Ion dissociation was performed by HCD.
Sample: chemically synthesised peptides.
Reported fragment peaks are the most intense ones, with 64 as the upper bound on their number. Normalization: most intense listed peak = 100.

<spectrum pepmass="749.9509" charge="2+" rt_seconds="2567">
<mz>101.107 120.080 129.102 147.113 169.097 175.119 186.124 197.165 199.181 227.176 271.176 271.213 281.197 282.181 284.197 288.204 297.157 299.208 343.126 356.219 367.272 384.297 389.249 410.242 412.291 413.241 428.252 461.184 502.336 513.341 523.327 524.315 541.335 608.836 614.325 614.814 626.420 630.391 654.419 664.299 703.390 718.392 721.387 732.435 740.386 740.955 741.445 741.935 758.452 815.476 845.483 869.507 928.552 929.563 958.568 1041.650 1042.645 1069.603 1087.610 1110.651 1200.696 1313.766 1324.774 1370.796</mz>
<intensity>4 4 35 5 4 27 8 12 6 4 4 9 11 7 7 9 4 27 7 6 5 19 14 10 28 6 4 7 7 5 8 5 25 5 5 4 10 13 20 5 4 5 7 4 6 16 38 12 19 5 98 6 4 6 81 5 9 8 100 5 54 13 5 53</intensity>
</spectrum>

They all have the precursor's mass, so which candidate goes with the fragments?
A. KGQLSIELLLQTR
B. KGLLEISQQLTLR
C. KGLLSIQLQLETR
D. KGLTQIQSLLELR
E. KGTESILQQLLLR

Candidate B: KGLLEISQQLTLR.

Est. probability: 0.99
Matched peaks:
mz,ion
175.12,y1
288.20,y2
389.25,y3
502.34,y4
630.39,y5
758.45,y6
845.48,y7
958.57,y8
1087.61,y9
1200.70,y10
1313.77,y11
1370.80,y12
186.12,b2
299.21,b3
412.29,b4
541.34,b5
654.42,b6
741.45,b7
869.51,b8
1110.65,b10
1324.77,b12
271.18,y2-NH3
1069.60,y9-H2O
169.10,b2-NH3
281.20,b3-H2O
282.18,b3-NH3
523.33,b5-H2O
101.11,a1
271.21,a3
384.30,a4
513.34,a5
626.42,a6
199.18,int. LL-CO
227.18,int. LL
284.20,int. GLL
356.22,int. LLE
413.24,int. GLLE